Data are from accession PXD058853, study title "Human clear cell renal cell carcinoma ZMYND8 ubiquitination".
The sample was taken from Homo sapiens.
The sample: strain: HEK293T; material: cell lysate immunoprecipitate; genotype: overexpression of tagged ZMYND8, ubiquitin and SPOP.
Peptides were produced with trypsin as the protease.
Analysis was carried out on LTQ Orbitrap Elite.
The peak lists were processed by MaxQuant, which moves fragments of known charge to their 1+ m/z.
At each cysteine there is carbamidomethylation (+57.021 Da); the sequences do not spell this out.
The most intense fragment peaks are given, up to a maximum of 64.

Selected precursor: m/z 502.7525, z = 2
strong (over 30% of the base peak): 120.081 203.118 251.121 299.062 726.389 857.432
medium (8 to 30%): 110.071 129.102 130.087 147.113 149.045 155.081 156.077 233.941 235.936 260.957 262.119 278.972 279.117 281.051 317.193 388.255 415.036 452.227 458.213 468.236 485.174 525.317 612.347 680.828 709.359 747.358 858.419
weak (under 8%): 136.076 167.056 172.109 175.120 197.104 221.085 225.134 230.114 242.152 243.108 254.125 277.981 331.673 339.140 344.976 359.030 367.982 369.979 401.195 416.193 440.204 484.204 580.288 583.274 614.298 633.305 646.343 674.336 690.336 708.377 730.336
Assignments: 147.113 y1, 388.255 y3, 525.317 y4, 612.347 y5, 726.389 y6, 857.432 y7, 279.117 b2, 730.336 b6, 129.102 y1-H2O, 130.087 y1-NH3, 708.377 y6-H2O, 709.359 y6-NH3, 251.121 a2, 242.152 int. LQ, 339.140 int. NSH, 452.227 int. NSHL, 110.071 imm H, 120.081 imm F
Top hit: FMNSHLQK (99%)
Molecular formula: C44H69N13O12S
Calculated mass: 1003.4909 Da
Mass error: -0.5 ppm
Bond coverage: 7 of 7
Protein's organism: Homo sapiens
Observed mass: 1003.490 Da